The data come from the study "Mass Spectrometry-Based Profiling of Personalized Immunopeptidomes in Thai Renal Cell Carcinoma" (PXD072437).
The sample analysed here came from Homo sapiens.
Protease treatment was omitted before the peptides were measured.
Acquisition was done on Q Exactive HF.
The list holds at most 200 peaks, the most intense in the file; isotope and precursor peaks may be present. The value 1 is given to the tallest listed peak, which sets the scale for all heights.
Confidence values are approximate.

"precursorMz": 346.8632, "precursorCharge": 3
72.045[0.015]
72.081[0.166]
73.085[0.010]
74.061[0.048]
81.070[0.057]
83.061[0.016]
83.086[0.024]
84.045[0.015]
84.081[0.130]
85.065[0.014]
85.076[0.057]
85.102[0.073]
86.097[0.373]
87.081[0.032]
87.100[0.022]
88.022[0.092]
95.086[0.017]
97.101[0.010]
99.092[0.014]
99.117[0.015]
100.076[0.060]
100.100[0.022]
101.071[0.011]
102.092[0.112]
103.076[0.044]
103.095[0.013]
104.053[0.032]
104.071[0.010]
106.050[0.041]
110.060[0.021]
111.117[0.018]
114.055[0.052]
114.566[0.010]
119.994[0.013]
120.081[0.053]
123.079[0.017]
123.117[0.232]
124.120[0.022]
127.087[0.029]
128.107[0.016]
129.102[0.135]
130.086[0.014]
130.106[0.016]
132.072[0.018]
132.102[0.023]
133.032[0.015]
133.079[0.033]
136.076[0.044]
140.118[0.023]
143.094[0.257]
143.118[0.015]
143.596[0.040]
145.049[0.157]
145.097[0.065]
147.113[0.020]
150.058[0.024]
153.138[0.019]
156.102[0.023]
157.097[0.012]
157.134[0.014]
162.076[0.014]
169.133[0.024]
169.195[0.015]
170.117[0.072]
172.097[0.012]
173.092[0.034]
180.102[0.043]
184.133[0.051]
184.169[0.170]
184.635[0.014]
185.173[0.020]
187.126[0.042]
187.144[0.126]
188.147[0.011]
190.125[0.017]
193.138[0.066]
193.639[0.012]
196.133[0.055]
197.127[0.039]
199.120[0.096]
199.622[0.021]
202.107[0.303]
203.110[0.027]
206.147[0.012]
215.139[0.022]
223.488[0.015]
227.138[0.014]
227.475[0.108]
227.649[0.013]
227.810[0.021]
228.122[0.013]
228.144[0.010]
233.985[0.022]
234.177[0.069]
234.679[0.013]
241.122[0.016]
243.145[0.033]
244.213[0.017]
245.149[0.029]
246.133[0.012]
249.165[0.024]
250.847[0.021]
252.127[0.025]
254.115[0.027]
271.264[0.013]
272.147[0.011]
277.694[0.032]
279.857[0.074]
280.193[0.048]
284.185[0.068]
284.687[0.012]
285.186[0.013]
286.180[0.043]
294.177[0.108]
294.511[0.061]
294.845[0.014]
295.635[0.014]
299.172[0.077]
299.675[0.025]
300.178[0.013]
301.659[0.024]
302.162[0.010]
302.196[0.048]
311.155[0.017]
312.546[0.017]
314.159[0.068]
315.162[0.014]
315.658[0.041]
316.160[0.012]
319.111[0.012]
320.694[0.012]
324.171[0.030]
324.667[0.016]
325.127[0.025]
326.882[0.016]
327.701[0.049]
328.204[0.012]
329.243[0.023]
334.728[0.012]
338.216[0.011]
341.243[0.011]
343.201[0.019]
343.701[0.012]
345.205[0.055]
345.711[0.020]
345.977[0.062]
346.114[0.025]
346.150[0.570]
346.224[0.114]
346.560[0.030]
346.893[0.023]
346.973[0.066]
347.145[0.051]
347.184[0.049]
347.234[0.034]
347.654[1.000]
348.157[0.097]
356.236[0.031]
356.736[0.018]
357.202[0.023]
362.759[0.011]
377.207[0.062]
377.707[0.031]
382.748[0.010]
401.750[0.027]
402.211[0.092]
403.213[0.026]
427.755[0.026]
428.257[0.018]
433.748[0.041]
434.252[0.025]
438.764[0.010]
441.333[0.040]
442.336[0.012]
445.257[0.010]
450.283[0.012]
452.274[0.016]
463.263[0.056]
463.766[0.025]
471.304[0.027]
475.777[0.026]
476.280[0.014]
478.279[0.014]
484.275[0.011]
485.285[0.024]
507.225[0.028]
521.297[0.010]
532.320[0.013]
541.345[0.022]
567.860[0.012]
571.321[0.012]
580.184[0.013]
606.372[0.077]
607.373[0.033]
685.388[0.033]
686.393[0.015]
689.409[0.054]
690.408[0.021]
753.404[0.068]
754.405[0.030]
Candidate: ATIM(+15.99)GVRFK
Chance of being right: 90%
Formula: C46H79N13O12S; Calculated mass: 1037.5692 Da; Precursor mass error: -1.4 ppm; Share of listed intensity explained: 19%; Bonds covered: 7 of 8; Taxon: Homo sapiens; Neutral mass: 1037.568 Da
Identified fragments: 72.081 [imm. V] | 73.085 [imm. V M+1] | 74.061 [y1++] | 84.081 [imm. K-NH3] | 86.097 [imm. L/I] | 87.100 [imm. L/I M+1] | 104.053 [imm. M] | 120.081 [imm. F] | 129.102 [y1-H2O] | 130.086 [y1-NH3] | 130.106 [y1-H2O M+1] | 145.097 [a2] | 147.113 [y1] | 173.092 [b2] | 286.180 [b3] | 294.177 [y2] | 377.207 [y6++] | 377.707 [y6++ M+1] | 401.750 [y7-CH4SO++] | 433.748 [y7++] | 434.252 [y7++ M+1] | 450.283 [y3] | 452.274 [y8-CH4SO++] | 484.275 [y8++] | 532.320 [y4-NH3] | 606.372 [y5] | 607.373 [y5 M+1] | 689.409 [y6-CH4SO] | 690.408 [y6-CH4SO M+1] | 753.404 [y6] | 754.405 [y6 M+1]